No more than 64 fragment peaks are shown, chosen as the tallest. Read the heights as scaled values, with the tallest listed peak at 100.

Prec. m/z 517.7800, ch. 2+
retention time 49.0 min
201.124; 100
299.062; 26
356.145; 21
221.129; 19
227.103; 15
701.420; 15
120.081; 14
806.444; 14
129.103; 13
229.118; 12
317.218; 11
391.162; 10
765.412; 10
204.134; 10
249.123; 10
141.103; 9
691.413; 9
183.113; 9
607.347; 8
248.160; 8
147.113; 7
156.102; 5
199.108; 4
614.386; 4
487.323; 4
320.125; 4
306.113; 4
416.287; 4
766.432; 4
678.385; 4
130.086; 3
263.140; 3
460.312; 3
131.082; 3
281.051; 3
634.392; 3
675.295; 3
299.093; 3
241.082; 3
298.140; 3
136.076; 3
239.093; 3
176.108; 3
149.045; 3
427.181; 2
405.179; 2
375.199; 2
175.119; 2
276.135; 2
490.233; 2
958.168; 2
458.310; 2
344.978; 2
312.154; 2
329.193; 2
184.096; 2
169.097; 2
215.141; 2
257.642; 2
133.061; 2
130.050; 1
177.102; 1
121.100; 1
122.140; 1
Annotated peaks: 120.081 (immonium F), 129.103 (y1-H2O), 130.086 (y1-NH3), 147.113 (y1), 201.124 (a2), 204.134 (y2), 229.118 (b2), 276.135 (GFA internal), 317.218 (y3), 320.125 (DGF internal), 391.162 (DGFA internal), 416.287 (y4), 487.323 (y5), 634.392 (y6), 691.413 (y7), 806.444 (y8)
Suggested sequence: DIDGFAVLGK
ID confidence: 0.99
Modifications: none | Chemical formula: C47H75N11O15 | Theoretical neutral mass: 1033.5444 Da | Error: +1.0 ppm | Matched intensity: 48% | Bonds covered: 8 of 9 | Protein: Collagen alpha-1(IX) chain (COL9A1, P20849) | Precursor neutral mass: 1033.545 Da

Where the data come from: This one is from Homo sapiens. Note that fragmentation was by HCD.